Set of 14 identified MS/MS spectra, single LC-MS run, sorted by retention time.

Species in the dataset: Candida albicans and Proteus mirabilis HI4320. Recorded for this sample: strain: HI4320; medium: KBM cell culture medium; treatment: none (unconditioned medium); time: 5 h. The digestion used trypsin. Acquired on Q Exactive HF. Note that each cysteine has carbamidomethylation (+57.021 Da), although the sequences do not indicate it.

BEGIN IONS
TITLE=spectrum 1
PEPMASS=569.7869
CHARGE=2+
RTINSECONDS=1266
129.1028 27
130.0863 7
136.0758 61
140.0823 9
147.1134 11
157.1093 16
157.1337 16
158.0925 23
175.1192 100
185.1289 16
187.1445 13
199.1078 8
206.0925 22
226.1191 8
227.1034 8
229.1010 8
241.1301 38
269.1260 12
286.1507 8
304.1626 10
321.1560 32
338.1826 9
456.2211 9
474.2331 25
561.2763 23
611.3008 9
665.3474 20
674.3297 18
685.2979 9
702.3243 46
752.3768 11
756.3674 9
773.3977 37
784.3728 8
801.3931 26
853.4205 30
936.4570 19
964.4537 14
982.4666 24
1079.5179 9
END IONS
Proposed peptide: RETSPMVYR [0.99]
Modified residues: none
Calculated monoisotopic mass: 1137.5601 Da
Protein match: Thymidine phosphorylase (deoA, B4EWA3)
Protein's organism: Proteus mirabilis
Explained peaks:
175.1192  y1
136.0758  imm Y
702.3243  b6
773.3977  a7
321.1560  y2-NH3
853.4205  y7
801.3931  b7
474.2331  b4
982.4666  y8
158.0925  y1-NH3
561.2763  precursor-NH3^2
665.3474  y5
936.4570  a8
674.3297  a6
157.1093  y1-H2O
964.4537  b8
269.1260  b2-NH3
752.3768  y6
685.2979  b6-NH3
456.2211  b4-H2O
338.1826  y2
229.1010  PM internal
784.3728  b7-NH3
286.1507  b2

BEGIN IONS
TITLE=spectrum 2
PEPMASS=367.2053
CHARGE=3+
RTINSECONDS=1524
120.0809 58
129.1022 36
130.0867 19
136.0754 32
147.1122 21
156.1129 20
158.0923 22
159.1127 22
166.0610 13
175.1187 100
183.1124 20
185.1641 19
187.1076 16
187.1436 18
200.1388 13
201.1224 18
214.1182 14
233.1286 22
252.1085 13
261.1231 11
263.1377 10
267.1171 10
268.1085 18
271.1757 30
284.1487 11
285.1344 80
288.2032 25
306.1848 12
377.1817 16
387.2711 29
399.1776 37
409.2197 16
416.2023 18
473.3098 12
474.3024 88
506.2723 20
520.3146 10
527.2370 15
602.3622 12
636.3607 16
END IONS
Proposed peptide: FHNQVSVLR [0.99]
Modified residues: none
Calculated monoisotopic mass: 1098.5934 Da
Protein match: Na(+)-translocating NADH-quinone reductase subunit A (nqrA, B4EUT4)
Protein's organism: Proteus mirabilis
Explained peaks:
175.1187  y1
474.3024  y4
285.1344  b2
120.0809  imm F
399.1776  b3
271.1757  y2-NH3
387.2711  y3
288.2032  y2
159.1127  VS-CO internal
158.0923  y1-NH3
187.1076  VS internal
527.2370  b4
252.1085  HN internal

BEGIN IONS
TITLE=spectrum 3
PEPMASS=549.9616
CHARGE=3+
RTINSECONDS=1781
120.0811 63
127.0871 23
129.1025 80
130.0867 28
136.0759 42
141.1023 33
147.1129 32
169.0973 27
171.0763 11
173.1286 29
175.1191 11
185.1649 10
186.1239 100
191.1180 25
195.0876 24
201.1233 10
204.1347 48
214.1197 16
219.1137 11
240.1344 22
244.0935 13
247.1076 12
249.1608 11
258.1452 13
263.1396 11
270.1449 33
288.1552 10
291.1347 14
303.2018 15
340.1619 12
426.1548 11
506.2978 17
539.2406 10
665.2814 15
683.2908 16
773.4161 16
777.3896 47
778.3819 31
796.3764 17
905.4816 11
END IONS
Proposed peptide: NVSTVLEKPQNYQK [0.90]
Modified residues: none
Calculated monoisotopic mass: 1646.8628 Da
Protein match: O antigen biosynthesis protein (PMI3197, B4F153)
Protein's organism: Proteus mirabilis
Explained peaks:
186.1239  a2
129.1025  y1-H2O
777.3896  y6
136.0759  imm Y
270.1449  VST-H2O internal
147.1129  y1
130.0867  y1-NH3
214.1197  b2
258.1452  y2-NH3
340.1619  PQN internal
905.4816  y7
288.1552  VST internal
Probable second peptide in the scan: HGCALGSLVGK, 2+, precursor 549.79. Ions: b2 195.0876, y2 204.1347, y3 303.2018, b4 426.1548, b5 539.2406, b7 683.2908, b8 796.3764

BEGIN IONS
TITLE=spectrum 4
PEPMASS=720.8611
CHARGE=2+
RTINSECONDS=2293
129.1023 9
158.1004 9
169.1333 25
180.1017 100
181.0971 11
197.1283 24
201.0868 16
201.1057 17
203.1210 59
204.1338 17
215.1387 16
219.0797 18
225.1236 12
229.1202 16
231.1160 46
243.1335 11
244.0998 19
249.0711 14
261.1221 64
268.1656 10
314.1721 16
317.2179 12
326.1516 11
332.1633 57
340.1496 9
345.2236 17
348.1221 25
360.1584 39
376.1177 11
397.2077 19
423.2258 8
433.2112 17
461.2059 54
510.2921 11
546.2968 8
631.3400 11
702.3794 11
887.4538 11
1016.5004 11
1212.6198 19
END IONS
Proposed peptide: MPPVEGQAGQELGK [0.90]
Modified residues: none
Calculated monoisotopic mass: 1439.7079 Da
Protein match: Protein-export membrane protein SecF (secF, B4EU16)
Protein's organism: Proteus mirabilis
Explained peaks:
1212.6198  y12
201.1057  a2
204.1338  y2
317.2179  y3
887.4538  y9
326.1516  b3
1016.5004  y10
631.3400  y6
702.3794  y7
129.1023  y1-H2O

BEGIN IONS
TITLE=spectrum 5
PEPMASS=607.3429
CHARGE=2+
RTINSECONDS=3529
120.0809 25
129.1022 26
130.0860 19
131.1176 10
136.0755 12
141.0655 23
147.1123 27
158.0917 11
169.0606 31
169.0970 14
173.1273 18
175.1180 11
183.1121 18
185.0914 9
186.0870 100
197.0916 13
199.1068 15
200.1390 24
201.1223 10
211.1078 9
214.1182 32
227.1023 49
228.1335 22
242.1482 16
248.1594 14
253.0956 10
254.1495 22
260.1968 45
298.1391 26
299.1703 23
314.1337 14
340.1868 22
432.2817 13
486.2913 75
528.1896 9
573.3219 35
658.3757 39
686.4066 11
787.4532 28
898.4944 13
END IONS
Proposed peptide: ANLQTLSPELK [0.99]
Modified residues: none
Calculated monoisotopic mass: 1212.6714 Da
Protein match: Sec-independent protein translocase protein TatB (tatB, B4EWD3)
Protein's organism: Proteus mirabilis
Explained peaks:
186.0870  b2
486.2913  y4
227.1023  PE internal
260.1968  y2
573.3219  y5
169.0606  b2-NH3
787.4532  y7
147.1123  y1
129.1022  y1-H2O
200.1390  NL-CO internal
299.1703  b3
228.1335  NL internal
340.1868  PEL internal
130.0860  y1-NH3
173.1273  LS-CO internal
183.1121  LS-H2O internal
242.1482  LQ internal
199.1068  PE-CO internal
314.1337  SPE internal
158.0917  a2
686.4066  y6
201.1223  LS internal
185.0914  SP internal

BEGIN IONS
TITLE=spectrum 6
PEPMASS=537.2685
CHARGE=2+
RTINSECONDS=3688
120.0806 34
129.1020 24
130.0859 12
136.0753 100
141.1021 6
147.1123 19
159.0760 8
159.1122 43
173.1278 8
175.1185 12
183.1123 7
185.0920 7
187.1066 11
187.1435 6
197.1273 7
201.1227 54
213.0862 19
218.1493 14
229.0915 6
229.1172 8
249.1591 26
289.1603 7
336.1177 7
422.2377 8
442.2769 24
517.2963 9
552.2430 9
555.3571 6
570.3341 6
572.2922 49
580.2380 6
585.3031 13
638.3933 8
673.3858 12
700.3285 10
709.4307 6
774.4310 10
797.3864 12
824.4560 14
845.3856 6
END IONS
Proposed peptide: LYPDYGFAK [0.99]
Modified residues: none
Calculated monoisotopic mass: 1072.5229 Da
Protein match: Ribonuclease HII (rnhB, B4F256)
Protein's organism: Proteus mirabilis
Explained peaks:
136.0753  imm Y
201.1227  y2-NH3
120.0806  imm F
249.1591  a2
129.1020  y1-H2O
147.1123  y1
213.0862  PD internal
218.1493  y2
585.3031  y5
130.0859  y1-NH3
797.3864  y7
700.3285  y6
422.2377  y4
185.0920  PD-CO internal
336.1177  DYG internal
580.2380  PDYGF internal

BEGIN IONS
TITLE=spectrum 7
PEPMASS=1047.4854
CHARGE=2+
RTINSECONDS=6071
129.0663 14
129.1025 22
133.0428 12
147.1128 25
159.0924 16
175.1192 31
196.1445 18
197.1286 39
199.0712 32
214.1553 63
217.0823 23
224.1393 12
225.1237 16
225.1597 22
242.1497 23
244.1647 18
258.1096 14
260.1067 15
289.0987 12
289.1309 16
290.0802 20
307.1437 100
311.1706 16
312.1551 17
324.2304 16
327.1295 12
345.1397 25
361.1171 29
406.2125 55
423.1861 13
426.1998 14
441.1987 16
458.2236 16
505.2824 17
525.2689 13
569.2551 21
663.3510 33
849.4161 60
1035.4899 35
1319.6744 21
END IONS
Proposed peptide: QLSEQCEALWGEGTVVCK [0.99]
Modified residues: only the fixed ones
Calculated monoisotopic mass: 2092.9558 Da
Protein match: Peptidase T (pepT, B4EU85)
Protein's organism: Proteus mirabilis
Explained peaks:
307.1437  y2
214.1553  a2
849.4161  y8
406.2125  y3
1035.4899  y9
663.3510  y6
199.0712  SE-H2O internal
361.1171  CEA internal
345.1397  SEQ internal
147.1128  y1
242.1497  b2
217.0823  SE internal
129.1025  y1-H2O
569.2551  b5-NH3
290.0802  CE internal
505.2824  y4
312.1551  b3-NH3
159.0924  imm W
441.1987  b4-NH3
289.1309  y2-H2O
458.2236  b4
311.1706  b3-H2O
225.1237  b2-NH3
260.1067  VC internal
258.1096  EQ internal
327.1295  SEQ-H2O internal
289.0987  QC internal
133.0428  imm C(cam)
224.1393  b2-H2O

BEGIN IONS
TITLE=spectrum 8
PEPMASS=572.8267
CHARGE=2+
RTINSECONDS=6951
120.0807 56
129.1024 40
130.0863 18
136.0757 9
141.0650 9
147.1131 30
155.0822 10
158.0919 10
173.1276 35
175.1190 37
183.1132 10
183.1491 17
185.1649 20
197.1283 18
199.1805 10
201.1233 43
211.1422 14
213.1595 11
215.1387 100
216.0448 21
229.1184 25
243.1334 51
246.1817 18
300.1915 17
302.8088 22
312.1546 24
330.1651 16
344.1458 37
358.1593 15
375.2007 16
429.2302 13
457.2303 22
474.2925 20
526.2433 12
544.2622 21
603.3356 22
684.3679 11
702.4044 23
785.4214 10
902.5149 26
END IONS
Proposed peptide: LESLVEDLVK [0.99]
Modified residues: none
Calculated monoisotopic mass: 1143.6387 Da
Protein match: Chaperone protein DnaK (dnaK, B4F2V5)
Protein's organism: Proteus mirabilis
Explained peaks:
215.1387  a2
243.1334  b2
129.1024  y1-H2O
344.1458  VED internal
147.1131  y1
902.5149  y8
312.1546  b3-H2O
702.4044  y6
457.2303  LVED internal
603.3356  y5
474.2925  y4
130.0863  y1-NH3
246.1817  y2
300.1915  SLV internal
330.1651  b3
358.1593  EDL internal

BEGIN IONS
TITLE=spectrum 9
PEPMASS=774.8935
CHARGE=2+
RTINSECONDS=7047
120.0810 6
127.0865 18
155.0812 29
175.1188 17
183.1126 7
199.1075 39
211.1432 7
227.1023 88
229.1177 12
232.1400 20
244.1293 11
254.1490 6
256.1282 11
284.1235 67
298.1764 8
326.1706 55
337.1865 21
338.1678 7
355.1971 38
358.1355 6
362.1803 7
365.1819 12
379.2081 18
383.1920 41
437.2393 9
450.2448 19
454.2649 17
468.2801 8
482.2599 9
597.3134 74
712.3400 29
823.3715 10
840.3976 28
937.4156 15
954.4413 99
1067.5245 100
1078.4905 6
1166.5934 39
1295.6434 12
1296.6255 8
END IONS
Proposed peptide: VGPEVINQDFAFGR [0.99]
Modified residues: none
Calculated monoisotopic mass: 1547.7732 Da
Protein match: Probable aminohydrolase (PMI3674, B4EXM4)
Protein's organism: Proteus mirabilis
Explained peaks:
1067.5245  y9
954.4413  y8
227.1023  PE internal
597.3134  y5
284.1235  GPE internal
326.1706  PEV internal
383.1920  b4
1166.5934  y10
199.1075  PE-CO internal
355.1971  a4
712.3400  y6
155.0812  GP internal
840.3976  y7
232.1400  y2
450.2448  y4
127.0865  GP-CO internal
379.2081  y3
175.1188  y1
454.2649  a5
937.4156  y8-NH3
229.1177  EV internal
1295.6434  y11
365.1819  b4-H2O
823.3715  y7-NH3
482.2599  b5
362.1803  y3-NH3
358.1355  NQD internal
120.0810  imm F
254.1490  b3

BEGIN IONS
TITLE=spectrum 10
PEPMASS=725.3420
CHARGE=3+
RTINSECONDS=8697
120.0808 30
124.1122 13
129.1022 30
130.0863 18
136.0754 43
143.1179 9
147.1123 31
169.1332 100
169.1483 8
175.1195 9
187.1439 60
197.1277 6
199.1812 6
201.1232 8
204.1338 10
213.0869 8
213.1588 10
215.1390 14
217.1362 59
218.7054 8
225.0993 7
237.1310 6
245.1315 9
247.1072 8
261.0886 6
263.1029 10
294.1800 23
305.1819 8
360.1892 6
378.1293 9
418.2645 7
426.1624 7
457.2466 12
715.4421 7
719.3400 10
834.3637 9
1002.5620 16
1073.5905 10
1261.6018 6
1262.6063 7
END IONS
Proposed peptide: IMETSDVHSNLIDFDYFK [0.90]
Modified residues: none
Calculated monoisotopic mass: 2173.0038 Da
Protein match: 2',3'-cyclic-nucleotide 2'-phosphodiesterase/3'-nucleotidase (cpdB, B4F2Y1)
Protein's organism: Proteus mirabilis
Explained peaks:
217.1362  a2
136.0754  imm Y
147.1123  y1
129.1022  y1-H2O
120.0808  imm F
294.1800  y2
130.0863  y1-NH3
457.2466  y3
719.3400  y5
245.1315  b2
834.3637  y6
378.1293  DFD internal
1262.6063  y10 isotope
426.1624  FDY internal
1261.6018  y10

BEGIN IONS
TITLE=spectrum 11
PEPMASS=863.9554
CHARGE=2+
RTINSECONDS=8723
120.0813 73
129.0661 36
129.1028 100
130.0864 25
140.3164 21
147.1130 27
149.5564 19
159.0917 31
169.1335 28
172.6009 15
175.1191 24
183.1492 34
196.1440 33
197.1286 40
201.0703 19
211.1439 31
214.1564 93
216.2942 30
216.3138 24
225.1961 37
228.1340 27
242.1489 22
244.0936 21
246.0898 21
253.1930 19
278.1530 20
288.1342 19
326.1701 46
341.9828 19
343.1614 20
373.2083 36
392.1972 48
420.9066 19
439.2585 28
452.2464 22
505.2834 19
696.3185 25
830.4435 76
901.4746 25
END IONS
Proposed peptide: QILDNELAPLDINMK [0.99]
Modified residues: none
Calculated monoisotopic mass: 1725.8971 Da
Protein match: GTP pyrophosphokinase (relA, B4EUF3)
Protein's organism: Proteus mirabilis
Explained peaks:
129.1028  y1-H2O
214.1564  a2
830.4435  y7
392.1972  y3
326.1701  PLD internal
147.1130  y1
696.3185  b6-NH3
901.4746  y8
130.0864  y1-NH3
242.1489  b2
452.2464  b4-H2O
343.1614  LDN internal
278.1530  y2
505.2834  y4

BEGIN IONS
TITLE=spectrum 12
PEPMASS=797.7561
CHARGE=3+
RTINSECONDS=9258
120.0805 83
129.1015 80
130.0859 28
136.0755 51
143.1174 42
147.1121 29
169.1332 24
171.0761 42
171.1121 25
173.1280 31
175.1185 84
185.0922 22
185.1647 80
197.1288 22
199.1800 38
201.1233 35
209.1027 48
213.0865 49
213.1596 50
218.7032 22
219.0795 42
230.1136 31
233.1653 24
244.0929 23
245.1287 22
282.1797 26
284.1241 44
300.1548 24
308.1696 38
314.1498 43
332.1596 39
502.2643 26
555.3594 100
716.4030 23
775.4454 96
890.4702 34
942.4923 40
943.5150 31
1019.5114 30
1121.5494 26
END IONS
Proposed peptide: VISQPFSVALTQTEDGYPALVR [0.90]
Modified residues: none
Calculated monoisotopic mass: 2390.2482 Da
Protein match: Lipoprotein protein (PMI0778, B4EVD0)
Protein's organism: Proteus mirabilis
Explained peaks:
555.3594  y5
775.4454  y7
175.1185  y1
120.0805  imm F
185.1647  a2
136.0755  imm Y
213.1596  b2
314.1498  PFS-H2O internal
332.1596  PFS internal
890.4702  y8
1019.5114  y9
282.1797  b3-H2O
502.2643  PFSVA internal

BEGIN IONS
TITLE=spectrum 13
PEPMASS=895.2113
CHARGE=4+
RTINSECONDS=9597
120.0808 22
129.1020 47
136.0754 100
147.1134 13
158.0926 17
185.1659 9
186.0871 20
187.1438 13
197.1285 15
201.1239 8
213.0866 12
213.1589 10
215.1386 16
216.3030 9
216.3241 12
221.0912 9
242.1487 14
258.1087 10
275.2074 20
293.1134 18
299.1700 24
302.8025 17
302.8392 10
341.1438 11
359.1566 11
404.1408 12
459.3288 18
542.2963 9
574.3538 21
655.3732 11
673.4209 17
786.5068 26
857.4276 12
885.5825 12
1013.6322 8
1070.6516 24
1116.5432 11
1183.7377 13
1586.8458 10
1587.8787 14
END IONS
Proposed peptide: NALKDLSDNSGYEIQETLSGSGDLGQVLVDAIKK [0.90]
Modified residues: none
Calculated monoisotopic mass: 3576.8159 Da
Protein match: Universal stress protein (uspA, B4F019)
Protein's organism: Proteus mirabilis
Explained peaks:
136.0754  imm Y
129.1020  y1-H2O
786.5068  y7
299.1700  b3
1070.6516  y10
574.3538  y5
275.2074  y2
186.0871  b2
293.1134  YE internal
459.3288  y4
158.0926  a2
673.4209  y6
215.1386  TL internal
197.1285  TL-H2O internal
242.1487  IQ internal
1183.7377  y11
147.1134  y1
187.1438  TL-CO internal
857.4276  b8
404.1408  SDNS internal
885.5825  y8
341.1438  QET-H2O internal
655.3732  b6
359.1566  QET internal
258.1087  QE internal
213.1589  VL internal
185.1659  VL-CO internal
542.2963  b5
221.0912  GY internal
1013.6322  y9
201.1239  LS internal

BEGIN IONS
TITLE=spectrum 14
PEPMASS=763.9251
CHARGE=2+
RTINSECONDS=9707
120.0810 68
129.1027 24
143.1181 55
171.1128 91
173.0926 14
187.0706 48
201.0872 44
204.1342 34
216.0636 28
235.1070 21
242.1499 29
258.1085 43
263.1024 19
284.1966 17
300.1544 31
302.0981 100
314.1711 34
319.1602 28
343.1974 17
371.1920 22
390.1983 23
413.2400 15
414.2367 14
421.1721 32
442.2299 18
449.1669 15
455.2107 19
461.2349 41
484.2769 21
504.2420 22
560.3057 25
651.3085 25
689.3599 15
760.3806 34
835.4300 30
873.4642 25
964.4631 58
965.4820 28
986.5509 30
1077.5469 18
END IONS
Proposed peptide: VAAEGIILAEVAADGK [0.99]
Modified residues: none
Calculated monoisotopic mass: 1525.8352 Da
Protein match: Elongation factor Ts (tsf, B4F2D2)
Protein's organism: Proteus mirabilis
Explained peaks:
171.1128  b2
143.1181  a2
258.1085  AEG internal
461.2349  y5
314.1711  LAE internal
760.3806  y8
204.1342  y2
300.1544  EGI internal
986.5509  y10
242.1499  b3
319.1602  y3
873.4642  y9
560.3057  y6
129.1027  y1-H2O
390.1983  y4
371.1920  b4
343.1974  a4
284.1966  GII internal
413.2400  EGII internal
Probable second peptide in the scan: ADDFIEALFAREE, 2+, precursor 763.36. Ions: b2 187.0706, b3 302.0981, b4 449.1669, y4 504.2420, y5 651.3085, y7 835.4300